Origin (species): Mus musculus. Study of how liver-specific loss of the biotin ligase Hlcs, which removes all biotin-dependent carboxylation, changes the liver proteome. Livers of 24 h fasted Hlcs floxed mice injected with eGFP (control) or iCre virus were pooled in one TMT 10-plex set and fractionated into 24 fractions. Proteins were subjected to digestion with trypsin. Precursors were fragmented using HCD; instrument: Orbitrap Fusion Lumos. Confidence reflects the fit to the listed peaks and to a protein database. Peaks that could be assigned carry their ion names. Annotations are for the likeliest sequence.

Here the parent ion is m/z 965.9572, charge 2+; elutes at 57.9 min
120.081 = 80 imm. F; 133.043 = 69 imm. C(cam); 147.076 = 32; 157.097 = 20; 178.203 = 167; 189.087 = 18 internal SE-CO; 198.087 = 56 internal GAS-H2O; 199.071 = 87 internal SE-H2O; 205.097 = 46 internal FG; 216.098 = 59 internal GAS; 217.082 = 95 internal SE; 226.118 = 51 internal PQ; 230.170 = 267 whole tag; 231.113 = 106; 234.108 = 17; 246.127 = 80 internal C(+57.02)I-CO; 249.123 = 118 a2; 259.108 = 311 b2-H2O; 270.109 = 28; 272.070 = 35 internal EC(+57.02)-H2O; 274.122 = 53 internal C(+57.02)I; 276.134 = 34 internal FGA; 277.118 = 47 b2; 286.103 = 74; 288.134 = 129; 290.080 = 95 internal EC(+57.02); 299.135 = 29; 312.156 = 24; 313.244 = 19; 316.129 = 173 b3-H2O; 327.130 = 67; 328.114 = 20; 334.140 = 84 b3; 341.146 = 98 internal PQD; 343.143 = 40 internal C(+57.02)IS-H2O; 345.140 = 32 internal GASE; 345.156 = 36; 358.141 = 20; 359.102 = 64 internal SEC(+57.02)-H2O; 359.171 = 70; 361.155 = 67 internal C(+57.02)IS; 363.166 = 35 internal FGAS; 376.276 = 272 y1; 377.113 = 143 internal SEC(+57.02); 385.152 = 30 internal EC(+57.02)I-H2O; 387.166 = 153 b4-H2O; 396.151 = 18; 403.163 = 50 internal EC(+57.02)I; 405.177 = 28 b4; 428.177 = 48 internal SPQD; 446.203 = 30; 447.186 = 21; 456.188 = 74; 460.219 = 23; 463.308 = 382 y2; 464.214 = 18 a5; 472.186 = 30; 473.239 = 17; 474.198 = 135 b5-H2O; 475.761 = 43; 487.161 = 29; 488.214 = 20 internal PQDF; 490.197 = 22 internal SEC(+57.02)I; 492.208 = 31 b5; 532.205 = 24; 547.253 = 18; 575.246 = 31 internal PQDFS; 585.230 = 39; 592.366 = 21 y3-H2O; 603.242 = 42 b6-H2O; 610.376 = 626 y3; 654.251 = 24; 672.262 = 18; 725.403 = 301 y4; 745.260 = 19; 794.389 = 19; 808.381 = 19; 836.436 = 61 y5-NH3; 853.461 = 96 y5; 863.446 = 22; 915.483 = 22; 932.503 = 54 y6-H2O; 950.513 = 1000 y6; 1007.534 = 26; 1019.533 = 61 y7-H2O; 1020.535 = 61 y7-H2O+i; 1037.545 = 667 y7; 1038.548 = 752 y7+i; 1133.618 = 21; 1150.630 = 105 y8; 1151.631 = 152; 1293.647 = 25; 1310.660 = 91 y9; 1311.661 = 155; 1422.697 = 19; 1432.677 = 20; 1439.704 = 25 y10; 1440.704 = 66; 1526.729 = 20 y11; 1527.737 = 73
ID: EFGASEC(+57.02)ISPQDFSK(+229.16)
How sure: 99%
PTMs: carbamidomethylation on C7 and a TMT 6/10/11-plex tag on K15
Formula: C81[13C]4H128N19[15N]O29S
Theoretical neutral mass: 1929.8981 Da
Backbone bonds with an ion: 13 of 14
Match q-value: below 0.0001
Taxon: Mus musculus
Residues the ladder does not order: E1-F2